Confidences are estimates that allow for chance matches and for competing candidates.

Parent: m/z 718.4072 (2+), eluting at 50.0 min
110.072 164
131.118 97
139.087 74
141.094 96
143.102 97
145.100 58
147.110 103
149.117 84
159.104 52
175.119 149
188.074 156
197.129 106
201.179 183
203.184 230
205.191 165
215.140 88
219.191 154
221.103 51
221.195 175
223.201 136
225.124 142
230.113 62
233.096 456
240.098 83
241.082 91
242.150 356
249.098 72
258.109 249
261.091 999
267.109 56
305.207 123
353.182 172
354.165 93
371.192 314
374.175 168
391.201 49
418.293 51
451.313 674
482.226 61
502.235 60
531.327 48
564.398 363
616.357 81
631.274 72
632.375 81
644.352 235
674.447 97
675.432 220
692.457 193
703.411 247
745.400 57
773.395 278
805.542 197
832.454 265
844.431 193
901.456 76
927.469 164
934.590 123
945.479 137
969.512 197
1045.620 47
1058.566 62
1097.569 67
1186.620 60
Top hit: MEIQEIQLK[+304.2054]
Reliability: 75%
Next best: MELQEIQLK[+304.2054] (20%)
I/L variants: identical fragment masses.
Observed mass: 1434.800 Da
Fragment assignments for the first candidate: 451.313 is y1; 564.398 is y2; 692.457 is y3; 805.542 is y4; 934.590 is y5; 261.091 is b2; 374.175 is b3; 502.235 is b4; 631.274 is b5; 674.447 is y3-H2O; 675.432 is y3-NH3; 1045.620 is y6-NH3; 233.096 is a2; 353.182 is internal EIQ-H2O; 371.192 is internal EIQ

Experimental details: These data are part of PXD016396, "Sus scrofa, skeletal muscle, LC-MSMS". Sample from Sus scrofa domesticus. Experimental condition: run type: fraction series; strain: Duroc x Landrace x Large White crossbred; material: longissimus dorsi skeletal muscle; multiplexed diets: control (1.31% lysine), lysine deficiency (0.83% lysine), lysine rescue, pooled reference; fraction: 12. The peptides come from proteins digested with trypsin. Instrument: Orbitrap Fusion; fragmentation: HCD.